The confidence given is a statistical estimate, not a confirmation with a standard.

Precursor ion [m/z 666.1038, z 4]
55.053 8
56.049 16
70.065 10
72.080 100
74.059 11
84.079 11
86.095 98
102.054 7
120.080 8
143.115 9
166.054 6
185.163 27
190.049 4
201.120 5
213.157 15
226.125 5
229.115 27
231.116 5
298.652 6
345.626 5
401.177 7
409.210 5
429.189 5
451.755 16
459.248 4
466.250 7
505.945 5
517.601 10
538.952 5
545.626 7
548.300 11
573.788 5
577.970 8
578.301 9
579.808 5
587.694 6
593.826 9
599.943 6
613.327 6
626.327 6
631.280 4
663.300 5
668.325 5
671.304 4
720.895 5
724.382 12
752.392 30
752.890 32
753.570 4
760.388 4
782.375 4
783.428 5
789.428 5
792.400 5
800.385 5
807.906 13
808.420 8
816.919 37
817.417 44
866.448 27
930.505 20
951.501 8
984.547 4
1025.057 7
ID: none found
Observed mass: 2660.386 Da

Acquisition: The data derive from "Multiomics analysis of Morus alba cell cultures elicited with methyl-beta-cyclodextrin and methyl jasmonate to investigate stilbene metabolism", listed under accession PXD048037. The sample derives from Morus alba. Sample details: material: suspension culture cells; extract: total protein, phenol extraction, tryptic digest. The sample was digested using trypsin. Instrument: 6550 iFunnel Q-TOF LC/MS (fragmentation by CID).